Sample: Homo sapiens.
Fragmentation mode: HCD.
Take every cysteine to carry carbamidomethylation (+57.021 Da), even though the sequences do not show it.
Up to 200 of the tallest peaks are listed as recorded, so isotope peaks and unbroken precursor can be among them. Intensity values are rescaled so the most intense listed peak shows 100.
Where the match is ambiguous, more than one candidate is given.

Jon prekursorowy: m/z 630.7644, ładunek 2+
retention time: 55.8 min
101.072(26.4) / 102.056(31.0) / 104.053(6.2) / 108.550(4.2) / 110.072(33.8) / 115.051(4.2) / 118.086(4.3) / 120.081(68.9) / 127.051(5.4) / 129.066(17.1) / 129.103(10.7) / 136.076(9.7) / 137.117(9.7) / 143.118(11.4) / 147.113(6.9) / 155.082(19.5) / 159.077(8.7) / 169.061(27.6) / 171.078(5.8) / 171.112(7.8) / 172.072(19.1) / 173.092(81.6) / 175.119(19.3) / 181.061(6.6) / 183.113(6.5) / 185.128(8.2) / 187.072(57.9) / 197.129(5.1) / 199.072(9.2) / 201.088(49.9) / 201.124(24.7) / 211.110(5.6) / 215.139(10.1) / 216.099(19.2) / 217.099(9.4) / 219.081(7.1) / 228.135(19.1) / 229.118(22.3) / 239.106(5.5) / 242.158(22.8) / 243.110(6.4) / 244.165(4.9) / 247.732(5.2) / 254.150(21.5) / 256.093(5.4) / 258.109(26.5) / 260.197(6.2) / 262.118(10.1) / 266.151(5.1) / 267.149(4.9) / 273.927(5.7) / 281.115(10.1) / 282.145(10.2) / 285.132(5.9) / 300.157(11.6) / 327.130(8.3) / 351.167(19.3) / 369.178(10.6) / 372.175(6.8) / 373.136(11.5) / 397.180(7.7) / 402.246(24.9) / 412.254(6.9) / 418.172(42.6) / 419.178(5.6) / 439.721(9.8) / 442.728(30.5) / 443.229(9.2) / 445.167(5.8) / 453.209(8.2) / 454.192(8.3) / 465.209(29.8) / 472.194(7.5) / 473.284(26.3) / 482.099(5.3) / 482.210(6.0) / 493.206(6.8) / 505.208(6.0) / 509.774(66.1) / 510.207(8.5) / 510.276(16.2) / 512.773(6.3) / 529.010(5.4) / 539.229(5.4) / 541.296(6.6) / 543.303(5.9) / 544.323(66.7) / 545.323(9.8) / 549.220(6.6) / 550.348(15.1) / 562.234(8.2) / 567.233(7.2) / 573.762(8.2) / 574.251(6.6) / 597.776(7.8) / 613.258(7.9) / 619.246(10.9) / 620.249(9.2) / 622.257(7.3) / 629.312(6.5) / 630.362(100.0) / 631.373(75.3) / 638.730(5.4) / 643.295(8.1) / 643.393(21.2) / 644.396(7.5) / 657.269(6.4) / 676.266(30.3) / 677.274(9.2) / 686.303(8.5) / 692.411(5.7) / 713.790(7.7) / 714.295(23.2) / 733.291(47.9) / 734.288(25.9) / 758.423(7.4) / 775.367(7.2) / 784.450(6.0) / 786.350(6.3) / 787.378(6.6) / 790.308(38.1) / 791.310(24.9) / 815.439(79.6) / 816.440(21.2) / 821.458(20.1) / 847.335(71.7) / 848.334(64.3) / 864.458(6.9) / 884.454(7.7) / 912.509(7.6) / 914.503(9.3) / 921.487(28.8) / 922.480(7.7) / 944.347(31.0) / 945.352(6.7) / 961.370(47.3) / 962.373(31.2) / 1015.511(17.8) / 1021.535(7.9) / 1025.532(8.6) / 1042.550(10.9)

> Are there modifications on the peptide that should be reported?
No modifications to list.

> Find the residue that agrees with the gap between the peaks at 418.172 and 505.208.
They sit 87.036 apart, and that matches serine (S) (residue mass 87.032).

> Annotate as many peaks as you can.
281.115 is y2 | 418.172 is y3 | 505.208 is y4 | 562.234 is y5 | 619.246 is y6 | 676.266 is y7 | 733.291 is y8 | 790.308 is y9 | 847.335 is y10 | 961.370 is y11 | 187.072 is b2 | 300.157 is b3 | 944.347 is y11-NH3 | 472.194 is y11-H2O²⁺ | 169.061 is b2-H2O | 282.145 is b3-H2O | 397.180 is b4-NH3 | 453.209 is b5-H2O | 454.192 is b5-NH3 | 102.056 is a1 | 159.077 is a2 | 622.257 is p-NH3²⁺ | 172.072 is internal GGG | 110.072 is immonium H | 120.081 is immonium F | 419.178 is y3+i | 677.274 is y7+i | 734.288 is y8+i | 791.310 is y9+i | 848.334 is y10+i | 945.352 is y11-NH3+i | 962.373 is y11+i

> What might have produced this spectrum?
EGLNGGGGGGSHFD (confidence 0.99)

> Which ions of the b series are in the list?
b2 and b3.

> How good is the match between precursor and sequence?
Calculation gives m/z 630.7656, hence an error of -1.9 ppm.

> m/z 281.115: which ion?
m/z 281.115 is labelled y2, which refers to the last 2 residues (FD), charge 1+.